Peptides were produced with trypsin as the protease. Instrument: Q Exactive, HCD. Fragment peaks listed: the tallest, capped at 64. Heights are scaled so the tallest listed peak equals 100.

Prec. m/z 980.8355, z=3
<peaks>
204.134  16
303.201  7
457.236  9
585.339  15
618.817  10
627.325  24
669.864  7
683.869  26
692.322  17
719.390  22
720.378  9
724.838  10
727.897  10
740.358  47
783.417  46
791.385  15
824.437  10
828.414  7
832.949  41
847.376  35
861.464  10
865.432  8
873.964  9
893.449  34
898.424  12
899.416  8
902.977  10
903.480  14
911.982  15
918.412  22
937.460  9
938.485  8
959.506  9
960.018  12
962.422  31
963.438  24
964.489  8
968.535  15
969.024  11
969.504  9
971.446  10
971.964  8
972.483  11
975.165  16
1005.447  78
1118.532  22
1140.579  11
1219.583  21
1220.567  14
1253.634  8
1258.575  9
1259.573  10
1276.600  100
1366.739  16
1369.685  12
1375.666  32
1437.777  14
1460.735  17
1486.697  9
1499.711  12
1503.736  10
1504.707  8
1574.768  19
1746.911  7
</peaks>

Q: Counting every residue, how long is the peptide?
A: A total of 29 residues.

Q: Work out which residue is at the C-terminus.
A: Lysine (K).

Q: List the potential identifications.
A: KEQAKPIADSNAIAQVGTISAGNDEEVGK
Estimated confidence: 99%
Other candidates: none found

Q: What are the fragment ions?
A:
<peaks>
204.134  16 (y2)
303.201  7 (y3)
457.236  9 (b4)
585.339  15 (b5)
618.817  10 (b12-NH3++)
627.325  24 (b12++)
669.864  7 (?)
683.869  26 (b13++)
692.322  17 (?)
719.390  22 (b14++)
720.378  9 (?)
724.838  10 (?)
727.897  10 (?)
740.358  47 (?)
783.417  46 (b15++)
791.385  15 (?)
824.437  10 (b16-NH3++)
828.414  7 (?)
832.949  41 (b16++)
847.376  35 (y8)
861.464  10 (b17++)
865.432  8 (?)
873.964  9 (?)
893.449  34 (?)
898.424  12 (?)
899.416  8 (?)
902.977  10 (b18-H2O++)
903.480  14 (b18-NH3++)
911.982  15 (b18++)
918.412  22 (y9)
937.460  9 (?)
938.485  8 (?)
959.506  9 (b19-H2O++)
960.018  12 (b19-NH3++)
962.422  31 (?)
963.438  24 (?)
964.489  8 (?)
968.535  15 (b19++)
969.024  11 (?)
969.504  9 (?)
971.446  10 (?)
971.964  8 (y20-NH3++)
972.483  11 (?)
975.165  16 (prec-NH3+++)
1005.447  78 (y10)
1118.532  22 (y11)
1140.579  11 (?)
1219.583  21 (y12)
1220.567  14 (?)
1253.634  8 (b12)
1258.575  9 (y13-H2O)
1259.573  10 (y13-NH3)
1276.600  100 (y13)
1366.739  16 (b13)
1369.685  12 (?)
1375.666  32 (y14)
1437.777  14 (b14)
1460.735  17 (?)
1486.697  9 (y15-NH3)
1499.711  12 (?)
1503.736  10 (y15)
1504.707  8 (?)
1574.768  19 (y16)
1746.911  7 (?)
</peaks>

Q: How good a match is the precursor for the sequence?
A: Error +0.4 ppm vs. calculated m/z 980.8351.

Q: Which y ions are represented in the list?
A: y2, y3, y8, y9, y10, y11, y12, y13, y14, y15 and y16.

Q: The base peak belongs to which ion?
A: That peak, m/z 1276.600, is y13: the last 13 residues (GTISAGNDEEVGK), charge 1+.

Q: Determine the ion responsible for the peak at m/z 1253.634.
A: Identity of m/z 1253.634: b12 - the first 12 residues (KEQAKPIADSNA), charge 1+.